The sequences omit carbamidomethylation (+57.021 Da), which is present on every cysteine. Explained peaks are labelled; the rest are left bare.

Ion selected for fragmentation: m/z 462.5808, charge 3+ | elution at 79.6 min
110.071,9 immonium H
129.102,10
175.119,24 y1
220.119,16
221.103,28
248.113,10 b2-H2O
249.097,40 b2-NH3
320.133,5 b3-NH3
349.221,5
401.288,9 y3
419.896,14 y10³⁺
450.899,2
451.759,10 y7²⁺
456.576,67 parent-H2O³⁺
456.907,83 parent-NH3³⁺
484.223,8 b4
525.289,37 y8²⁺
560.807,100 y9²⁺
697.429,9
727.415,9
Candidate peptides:
1) QHAFTREDLLR (99%)
Mods: none; Share of listed intensity explained: 84%; Bond coverage: 6 of 10; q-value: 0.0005; Protein: 3-hydroxydecanoyl-[acyl-carrier-protein] dehydratase (fabA, Q88FC4); Residues: 4-14; Organism: Pseudomonas putida

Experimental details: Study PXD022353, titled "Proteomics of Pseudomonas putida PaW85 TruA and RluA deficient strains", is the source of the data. The biological material was derived from Pseudomonas putida KT2440. The sample: strain: PaW85 (KT2440 isogenic); material: whole cells; genotype: wild type; medium: M9 glucose + casamino acids; time: mid-log phase. Peptides were produced with trypsin as the protease. Measurements were performed with LTQ Orbitrap XL as the instrument.